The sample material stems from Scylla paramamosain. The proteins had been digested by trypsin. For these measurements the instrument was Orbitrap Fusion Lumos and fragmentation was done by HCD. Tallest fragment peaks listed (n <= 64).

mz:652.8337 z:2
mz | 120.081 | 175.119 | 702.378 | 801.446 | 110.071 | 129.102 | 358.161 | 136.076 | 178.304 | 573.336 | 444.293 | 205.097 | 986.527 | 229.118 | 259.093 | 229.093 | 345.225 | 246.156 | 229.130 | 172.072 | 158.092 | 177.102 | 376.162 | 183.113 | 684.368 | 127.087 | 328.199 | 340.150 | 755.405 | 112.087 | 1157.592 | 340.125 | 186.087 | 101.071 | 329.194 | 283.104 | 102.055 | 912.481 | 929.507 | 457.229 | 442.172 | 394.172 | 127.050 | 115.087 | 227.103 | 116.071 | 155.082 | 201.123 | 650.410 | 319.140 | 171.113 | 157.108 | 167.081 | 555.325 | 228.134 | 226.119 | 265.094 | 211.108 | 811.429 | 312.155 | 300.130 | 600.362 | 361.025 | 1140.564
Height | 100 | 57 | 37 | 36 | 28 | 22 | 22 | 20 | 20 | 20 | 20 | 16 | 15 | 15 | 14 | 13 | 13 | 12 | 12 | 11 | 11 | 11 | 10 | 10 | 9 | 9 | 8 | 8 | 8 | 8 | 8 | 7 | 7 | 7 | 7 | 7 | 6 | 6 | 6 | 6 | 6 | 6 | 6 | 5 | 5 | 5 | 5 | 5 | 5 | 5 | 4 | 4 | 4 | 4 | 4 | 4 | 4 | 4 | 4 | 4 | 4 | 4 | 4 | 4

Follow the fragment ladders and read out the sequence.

Precursor at m/z 652.8337 and 2+, hence neutral mass 1303.653 Da.

y ladder, starting at 19.018 for water plus a proton, read from the C-terminus:
y1 175.119: +156.101 = R
y2 246.156: +71.037 = A
y3 345.225: +99.069 = V
y4 444.293: +99.068 = V
y5 573.336: +129.043 = E
y6 702.378: +129.042 = E
y7 801.446: +99.068 = V
y8 929.507: +128.061 = Q
y9 986.527: +57.020 = G
y11 1157.592: +171.065 = a gap that could be G + N
Between the last y ion and the whole peptide (MH+): 147.07 = F

The b series is read from the N-terminus and starts from a proton (1.007):
b2 205.097: +204.090 = a gap that could be F + G
b3 319.140: +114.043 = N
b4 376.162: +57.022 = G

From b 205.097, y 1157.592 and the neutral mass: 57.02 = G

The matching sequence is FGNGQVEEVVAR, which has a calculated mass of 1303.652 Da.

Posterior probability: 99%
Ions assigned: 175.119 -> y1, 246.156 -> y2, 345.225 -> y3, 444.293 -> y4, 573.336 -> y5, 702.378 -> y6, 801.446 -> y7, 929.507 -> y8, 986.527 -> y9, 1157.592 -> y11, 205.097 -> b2, 319.140 -> b3, 376.162 -> b4, 157.108 -> y1-H2O, 158.092 -> y1-NH3, 229.130 -> y2-NH3, 328.199 -> y3-NH3, 555.325 -> y5-H2O, 684.368 -> y6-H2O, 912.481 -> y8-NH3, 1140.564 -> y11-NH3, 177.102 -> a2, 171.113 -> internal VA, 172.072 -> internal GN, 186.087 -> internal GQ, 201.123 -> internal VE-CO, 211.108 -> internal VE-H2O, 228.134 -> internal QV, 229.093 -> internal GNG, 229.118 -> internal VE, 259.093 -> internal EE, 300.130 -> internal NGQ, 340.150 -> internal VEE-H2O, 358.161 -> internal VEE, 457.229 -> internal VEEV, 101.071 -> imm. Q, 102.055 -> imm. E, 112.087 -> imm. R-NH3, 120.081 -> imm. F